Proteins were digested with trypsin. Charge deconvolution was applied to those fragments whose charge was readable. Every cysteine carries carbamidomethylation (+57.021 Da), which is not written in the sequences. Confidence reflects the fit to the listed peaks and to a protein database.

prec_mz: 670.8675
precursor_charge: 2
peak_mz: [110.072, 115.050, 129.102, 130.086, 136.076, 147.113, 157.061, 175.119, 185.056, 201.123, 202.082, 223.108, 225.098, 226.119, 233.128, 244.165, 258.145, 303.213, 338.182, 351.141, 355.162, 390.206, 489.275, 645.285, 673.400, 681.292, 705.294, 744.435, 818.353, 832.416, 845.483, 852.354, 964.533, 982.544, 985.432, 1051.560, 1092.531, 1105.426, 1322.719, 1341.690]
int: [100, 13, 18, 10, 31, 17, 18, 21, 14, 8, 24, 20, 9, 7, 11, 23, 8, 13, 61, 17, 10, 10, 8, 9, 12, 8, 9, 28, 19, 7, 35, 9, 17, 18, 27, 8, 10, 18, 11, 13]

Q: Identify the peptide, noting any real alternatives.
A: LSASHTAALVSGAR
Confidence in the match: 99%

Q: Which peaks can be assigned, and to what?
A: 175.119 [y1]; 390.206 [y4]; 489.275 [y5]; 673.400 [y7]; 744.435 [y8]; 845.483 [y9]; 982.544 [y10]; 201.123 [b2]; 964.533 [y10-18]; 1051.560 [y11-18]; 244.165 [a3]; 110.072 [imm(H)]